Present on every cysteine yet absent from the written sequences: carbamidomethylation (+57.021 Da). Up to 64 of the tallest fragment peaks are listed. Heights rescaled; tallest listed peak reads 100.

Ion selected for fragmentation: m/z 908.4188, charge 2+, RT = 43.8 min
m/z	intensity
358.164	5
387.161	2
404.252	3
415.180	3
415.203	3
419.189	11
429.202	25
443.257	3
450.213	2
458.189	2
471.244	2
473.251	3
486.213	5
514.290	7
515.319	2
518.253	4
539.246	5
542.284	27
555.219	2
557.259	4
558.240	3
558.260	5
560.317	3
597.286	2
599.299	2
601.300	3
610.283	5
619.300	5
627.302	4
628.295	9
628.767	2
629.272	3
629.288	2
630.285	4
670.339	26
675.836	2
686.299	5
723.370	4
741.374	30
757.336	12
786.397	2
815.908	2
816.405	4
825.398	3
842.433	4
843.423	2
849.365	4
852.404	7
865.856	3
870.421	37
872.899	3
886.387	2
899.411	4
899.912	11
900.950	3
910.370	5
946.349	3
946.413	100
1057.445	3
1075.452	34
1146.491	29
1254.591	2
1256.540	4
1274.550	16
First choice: AIEDLQAEPDDTVDER (very strong, 99%)
Chemical formula: C74H118N20O33
Matched intensity: 75%
Backbone bonds with an ion: 10 of 15
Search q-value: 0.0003
Precursor neutral mass: 1814.823 Da
Order not shown by the fragments: I2-D4, D14-R16
Peak labels: 358.164 = IED internal; 419.189 = y3; 429.202 = b4; 471.244 = IEDL internal; 514.290 = a5; 518.253 = y4; 542.284 = b5; 601.300 = y5-H2O; 619.300 = y5; 628.767 = y11-H2O++; 629.272 = y11-NH3++; 670.339 = b6; 723.370 = b7-H2O; 741.374 = b7; 849.365 = y7; 852.404 = b8-H2O; 870.421 = b8; 872.899 = y15++; 899.411 = parent-H2O++; 899.912 = parent-NH3++; 946.413 = y8; 1057.445 = y9-H2O; 1075.452 = y9; 1146.491 = y10; 1256.540 = y11-H2O; 1274.550 = y11

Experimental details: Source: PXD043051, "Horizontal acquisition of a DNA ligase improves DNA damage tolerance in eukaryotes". Material from Adineta vaga was analysed. The sample: material: whole animal soluble protein extract. The protease used was trypsin. The spectra were recorded on timsTOF Pro.